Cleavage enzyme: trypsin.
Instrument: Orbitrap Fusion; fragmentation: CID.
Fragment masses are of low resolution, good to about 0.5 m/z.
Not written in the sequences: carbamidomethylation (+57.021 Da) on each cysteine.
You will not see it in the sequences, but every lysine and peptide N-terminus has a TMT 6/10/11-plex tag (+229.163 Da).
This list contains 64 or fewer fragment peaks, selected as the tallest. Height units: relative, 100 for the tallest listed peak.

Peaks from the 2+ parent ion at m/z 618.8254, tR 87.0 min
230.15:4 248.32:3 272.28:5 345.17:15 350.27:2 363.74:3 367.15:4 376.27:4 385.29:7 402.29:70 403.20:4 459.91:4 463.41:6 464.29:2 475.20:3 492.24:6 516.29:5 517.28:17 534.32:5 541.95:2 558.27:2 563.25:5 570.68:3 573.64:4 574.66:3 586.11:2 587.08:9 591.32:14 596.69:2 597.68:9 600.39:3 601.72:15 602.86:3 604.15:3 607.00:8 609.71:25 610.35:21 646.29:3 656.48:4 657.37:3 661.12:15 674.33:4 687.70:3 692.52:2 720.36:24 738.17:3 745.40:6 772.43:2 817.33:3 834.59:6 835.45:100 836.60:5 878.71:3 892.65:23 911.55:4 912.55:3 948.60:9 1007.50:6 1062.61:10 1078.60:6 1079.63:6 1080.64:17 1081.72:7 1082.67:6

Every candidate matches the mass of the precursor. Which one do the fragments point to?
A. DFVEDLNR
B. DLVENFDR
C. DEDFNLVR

A - DFVEDLNR.

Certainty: very strong, 99%
Peak labels: {"345.17": "b1", "385.29": "y3-NH3", "402.29": "y3", "403.20": "y3 M+1", "492.24": "b2", "517.28": "y4", "591.32": "b3", "609.71": "p-H2O²⁺", "646.29": "y5", "720.36": "b4", "745.40": "y6", "817.33": "b5-H2O", "835.45": "b5", "836.60": "b5 M+1", "892.65": "y7", "948.60": "b6", "1062.61": "b7"}